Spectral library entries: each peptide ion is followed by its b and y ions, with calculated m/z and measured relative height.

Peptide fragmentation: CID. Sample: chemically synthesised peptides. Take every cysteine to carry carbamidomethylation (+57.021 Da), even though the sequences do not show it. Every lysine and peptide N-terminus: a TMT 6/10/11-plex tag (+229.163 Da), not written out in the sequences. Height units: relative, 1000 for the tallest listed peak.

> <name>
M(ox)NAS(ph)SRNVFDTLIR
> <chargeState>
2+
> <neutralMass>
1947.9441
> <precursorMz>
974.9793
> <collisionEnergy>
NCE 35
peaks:
377.206 (30) b1
401.287 (30) y3
489.274 (10) y8²⁺
491.249 (20) b2
502.335 (1000) y4
562.286 (40) b3
567.325 (70) y9²⁺
593.268 (10) b8²⁺
617.362 (50) y5
666.802 (20) b9²⁺
729.284 (20) b4
764.430 (80) y6
774.839 (20) b11²⁺
786.880 (140) y13²⁺
816.316 (60) b5
831.381 (20) b12²⁺
863.499 (60) y7
887.923 (60) b13²⁺
977.541 (20) y8
1086.460 (10) b7
1133.643 (30) y9
1185.528 (30) b8
1220.675 (160) y10
1332.597 (40) b9
1387.673 (20) y11
1447.624 (350) b10
1458.710 (20) y12
1572.753 (30) y13
1661.756 (20) b12
1774.840 (50) b13
END

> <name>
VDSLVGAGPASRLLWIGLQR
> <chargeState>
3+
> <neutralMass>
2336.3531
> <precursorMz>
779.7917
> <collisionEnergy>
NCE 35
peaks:
303.178 (10) y2
329.239 (50) b1
443.269 (10) y7²⁺
444.266 (290) b2
473.283 (100) y4
531.298 (80) b3
577.861 (20) y9²⁺
586.367 (90) y5
621.378 (30) y10²⁺
644.382 (200) b4
656.896 (40) y11²⁺
670.380 (170) b12²⁺
705.422 (60) y12²⁺
726.922 (90) b13²⁺
733.933 (70) y13²⁺
743.450 (180) b5
769.452 (40) y14²⁺
772.446 (90) y6
783.464 (90) b14²⁺
797.962 (150) y15²⁺
800.472 (130) b6
847.497 (150) y16²⁺
871.509 (140) b7
876.504 (300) b15²⁺
885.531 (120) y7
904.039 (90) y17²⁺
928.530 (150) b8
933.046 (190) b16²⁺
947.555 (1000) y18²⁺
961.557 (290) b17²⁺
998.615 (150) y8
1005.068 (410) y19²⁺
1018.099 (150) b18²⁺
1082.128 (180) b19²⁺
1096.620 (30) b10
1183.652 (20) b11
END

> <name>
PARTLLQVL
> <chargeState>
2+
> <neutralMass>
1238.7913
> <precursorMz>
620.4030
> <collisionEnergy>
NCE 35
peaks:
231.170 (20) y2
328.208 (10) b4²⁺
384.750 (20) b5²⁺
441.292 (40) b6²⁺
505.321 (1000) b7²⁺
554.361 (450) b3
768.493 (30) b5
881.577 (90) b6
913.583 (10) y8
1009.636 (140) b7
1108.704 (10) b8
END

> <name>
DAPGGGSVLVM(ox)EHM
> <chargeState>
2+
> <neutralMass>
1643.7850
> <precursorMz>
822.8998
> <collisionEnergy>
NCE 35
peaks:
287.117 (160) y2
345.197 (290) b1
416.160 (300) y3
481.228 (10) y8²⁺
513.287 (50) b3
538.249 (10) y10²⁺
563.195 (270) y4
570.308 (60) b4
615.286 (70) y12²⁺
627.330 (60) b5
650.805 (20) y13²⁺
662.264 (160) y5
684.351 (90) b6
748.374 (660) b13²⁺
771.383 (140) b7
775.348 (190) y6
870.452 (450) b8
874.416 (50) y7
961.448 (30) y8
983.536 (610) b9
1018.470 (40) y9
1075.491 (60) y10
1082.604 (1000) b10
1132.513 (50) y11
1229.565 (530) y12
1300.602 (130) y13
1358.682 (380) b12
END

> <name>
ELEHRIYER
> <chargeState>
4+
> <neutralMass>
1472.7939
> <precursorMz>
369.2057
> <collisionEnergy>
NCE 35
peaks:
175.119 (120) y1
290.658 (10) y4²⁺
291.828 (610) y6³⁺
298.838 (90) b5³⁺
304.162 (50) y2
334.842 (20) y7³⁺
336.533 (30) b6³⁺
359.213 (360) b1
372.537 (90) y8³⁺
390.887 (20) b7³⁺
433.901 (160) b8³⁺
437.238 (1000) y6²⁺
447.753 (60) b5²⁺
467.225 (80) y3
472.297 (410) b2
501.759 (290) y7²⁺
504.295 (30) b6²⁺
558.301 (10) y8²⁺
580.309 (40) y4
585.827 (20) b7²⁺
601.339 (130) b3
END

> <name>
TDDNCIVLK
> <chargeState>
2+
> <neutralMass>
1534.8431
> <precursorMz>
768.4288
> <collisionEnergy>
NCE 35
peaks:
331.218 (70) b1
376.276 (360) y1
446.245 (370) b2
488.297 (30) y6²⁺
489.360 (460) y2
561.272 (1000) b3
588.428 (280) y3
675.315 (80) b4
701.512 (130) y4
835.345 (130) b5
861.543 (100) y5
948.429 (240) b6
975.586 (900) y6
1047.498 (420) b7
1090.613 (320) y7
1160.582 (320) b8
1205.640 (110) y8
END

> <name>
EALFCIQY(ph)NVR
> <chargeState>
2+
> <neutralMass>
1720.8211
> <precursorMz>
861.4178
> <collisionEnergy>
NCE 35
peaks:
274.187 (30) y2
359.213 (570) b1
380.163 (20) y5²⁺
388.230 (90) y3
430.250 (690) b2
436.705 (40) y6²⁺
543.334 (870) b3
631.260 (210) y4
690.402 (780) b4
759.319 (270) y5
850.433 (360) b5
872.403 (350) y6
963.517 (490) b6
1032.433 (490) y7
1091.576 (330) b7
1179.502 (1000) y8
1292.586 (400) y9
1334.605 (130) b8
1363.623 (530) y10
1448.648 (130) b9
1547.717 (260) b10
END

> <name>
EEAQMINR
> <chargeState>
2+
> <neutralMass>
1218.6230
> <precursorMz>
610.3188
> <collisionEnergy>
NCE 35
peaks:
175.119 (70) y1
267.147 (20) y4²⁺
289.162 (50) y2
331.176 (200) y5²⁺
359.213 (330) b1
402.246 (70) y3
488.255 (590) b2
533.286 (140) y4
559.292 (240) b3
661.345 (120) y5
687.351 (890) b4
732.382 (690) y6
818.392 (1000) b5
861.425 (480) y7
931.476 (530) b6
1045.519 (500) b7
END